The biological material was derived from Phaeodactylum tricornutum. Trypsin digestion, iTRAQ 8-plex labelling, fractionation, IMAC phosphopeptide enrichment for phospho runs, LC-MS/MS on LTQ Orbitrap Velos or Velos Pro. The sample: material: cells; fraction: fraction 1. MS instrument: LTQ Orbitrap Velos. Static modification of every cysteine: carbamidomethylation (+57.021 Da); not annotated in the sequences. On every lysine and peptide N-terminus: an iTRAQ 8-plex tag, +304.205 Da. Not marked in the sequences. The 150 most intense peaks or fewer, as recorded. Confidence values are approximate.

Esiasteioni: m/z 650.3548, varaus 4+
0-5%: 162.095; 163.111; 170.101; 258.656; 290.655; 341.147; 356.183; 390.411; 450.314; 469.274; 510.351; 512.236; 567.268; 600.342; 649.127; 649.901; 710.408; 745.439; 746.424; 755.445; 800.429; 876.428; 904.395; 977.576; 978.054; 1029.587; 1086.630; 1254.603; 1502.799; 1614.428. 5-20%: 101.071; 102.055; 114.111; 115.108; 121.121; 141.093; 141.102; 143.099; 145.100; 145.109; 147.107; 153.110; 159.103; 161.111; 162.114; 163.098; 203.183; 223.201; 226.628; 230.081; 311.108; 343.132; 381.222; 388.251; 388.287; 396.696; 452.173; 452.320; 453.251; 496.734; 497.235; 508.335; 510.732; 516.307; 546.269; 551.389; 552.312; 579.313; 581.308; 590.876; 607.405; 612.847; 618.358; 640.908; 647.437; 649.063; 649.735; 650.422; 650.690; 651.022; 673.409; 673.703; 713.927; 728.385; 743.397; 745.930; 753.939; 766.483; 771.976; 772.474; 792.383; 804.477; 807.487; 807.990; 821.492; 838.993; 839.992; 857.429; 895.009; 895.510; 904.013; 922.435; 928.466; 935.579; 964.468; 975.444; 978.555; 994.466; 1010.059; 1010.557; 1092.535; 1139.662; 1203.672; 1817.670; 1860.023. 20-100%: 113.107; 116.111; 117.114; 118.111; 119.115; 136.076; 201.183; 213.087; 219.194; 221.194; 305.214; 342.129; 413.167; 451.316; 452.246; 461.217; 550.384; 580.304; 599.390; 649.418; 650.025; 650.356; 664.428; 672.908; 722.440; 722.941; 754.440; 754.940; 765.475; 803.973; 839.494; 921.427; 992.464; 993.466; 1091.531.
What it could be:
* M(ox)QPDEAVYM(ox)KTNVK	99%
PTMs: oxidation on M1 and oxidation on M9; Formula: C92[13C]21H188N27[15N]3O34S2; Calculated monoisotopic mass: 2597.3961 Da; Mass error: -2.3 ppm; Bonds covered: 12 of 13; Observed mass: 2597.390 Da
Fragment matches:
  101.071 immonium Q
  102.055 immonium E
  113.107 reporter
  114.111 reporter
  115.108 reporter
  116.111 reporter
  117.114 reporter
  118.111 reporter
  119.115 reporter
  121.121 reporter
  136.076 immonium Y
  213.087 int(PD)
  305.214 tag ion
  311.108 int(YM(ox))
  341.147 int(QPD)
  342.129 int(PDE)
  343.132 int(PDE) iso1
  413.167 int(PDEA)
  451.316 y1
  452.246 b1
  452.320 y1 iso1
  453.251 b1 iso1
  512.236 int(PDEAV)
  516.307 b2-CH4SO
  550.384 y2
  551.389 y2 iso1
  552.312 a2
  580.304 b2
  581.308 b2 iso1
  590.876 y5-NH3²⁺
  599.390 y5²⁺
  640.908 y6-CH4SO²⁺
  650.356 parent⁴⁺
  664.428 y3
  672.908 y6²⁺
  673.409 y6²⁺ iso1
  673.703 y12³⁺
  722.440 y7-CH4SO²⁺
  722.941 y7-CH4SO²⁺ iso1
  728.385 b4-CH4SO
  743.397 int(YM(ox)K)
  745.439 y7-H2O²⁺
  745.930 y7-NH3²⁺
  746.424 y7-NH3²⁺ iso1
  754.440 y7²⁺
  754.940 y7²⁺ iso1
  755.445 y7²⁺ iso2
  765.475 y4
  766.483 y4 iso1
  771.976 y8-CH4SO²⁺
  772.474 y8-CH4SO²⁺ iso1
  792.383 b4
  803.973 y8²⁺
  804.477 y8²⁺ iso1
  807.487 y9-CH4SO²⁺
  807.990 y9-CH4SO²⁺ iso1
  839.494 y9²⁺
  839.992 y9²⁺ iso1
  857.429 b5-CH4SO
  895.009 y10-H2O²⁺
  895.510 y10-H2O²⁺ iso1
  904.013 y10²⁺
  904.395 b5-NH3
  921.427 b5
  922.435 b5 iso1
  928.466 b6-CH4SO
  964.468 a6
  975.444 b6-NH3
  978.054 y12-CH4SO²⁺
  978.555 y12-CH4SO²⁺ iso1
  992.464 b6
  993.466 b6 iso1
  994.466 b6 iso2
  1010.059 y12²⁺
  1010.557 y12²⁺ iso1
  1091.531 b7
  1092.535 b7 iso1
  1254.603 b8